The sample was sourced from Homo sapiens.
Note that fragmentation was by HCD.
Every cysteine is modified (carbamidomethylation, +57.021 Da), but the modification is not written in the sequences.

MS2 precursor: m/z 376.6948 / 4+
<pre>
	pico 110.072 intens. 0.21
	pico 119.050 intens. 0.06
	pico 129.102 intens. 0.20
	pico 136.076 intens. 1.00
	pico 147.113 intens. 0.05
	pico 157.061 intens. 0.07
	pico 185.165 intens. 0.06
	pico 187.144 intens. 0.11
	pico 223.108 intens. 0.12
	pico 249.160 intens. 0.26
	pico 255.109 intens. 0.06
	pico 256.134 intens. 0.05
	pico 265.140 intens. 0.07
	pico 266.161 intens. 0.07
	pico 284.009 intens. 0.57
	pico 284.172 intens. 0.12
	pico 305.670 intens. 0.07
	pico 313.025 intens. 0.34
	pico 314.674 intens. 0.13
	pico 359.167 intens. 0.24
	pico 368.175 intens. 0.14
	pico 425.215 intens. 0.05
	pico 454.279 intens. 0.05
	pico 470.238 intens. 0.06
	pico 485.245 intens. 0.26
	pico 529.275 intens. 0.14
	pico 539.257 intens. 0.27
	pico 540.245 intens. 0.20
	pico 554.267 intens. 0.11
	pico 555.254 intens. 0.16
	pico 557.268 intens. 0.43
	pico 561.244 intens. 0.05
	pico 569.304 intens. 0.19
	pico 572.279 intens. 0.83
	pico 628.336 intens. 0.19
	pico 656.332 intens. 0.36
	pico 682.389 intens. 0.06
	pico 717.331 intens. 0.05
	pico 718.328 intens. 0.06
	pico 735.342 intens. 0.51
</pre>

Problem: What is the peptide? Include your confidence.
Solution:
* SDRPTVIYSSNHK, probability 0.99

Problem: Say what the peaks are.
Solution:
110.072 → imm(H)
129.102 → y1-H2O
136.076 → imm(Y)
147.113 → y1
266.161 → y2-H2O
284.172 → y2
359.167 → b3
368.175 → y6++
454.279 → RPTV internal
470.238 → DRPT internal
485.245 → y4
529.275 → a5
539.257 → b5-H2O
540.245 → b5-NH3
554.267 → y5-H2O
555.254 → y5-NH3
557.268 → b5
572.279 → y5
656.332 → b6
717.331 → y6-H2O
735.342 → y6

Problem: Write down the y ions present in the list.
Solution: y1, y2, y4, y5 and y6.

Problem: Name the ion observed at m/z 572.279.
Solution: m/z 572.279: y5, the last 5 residues (SSNHK), charge 1+.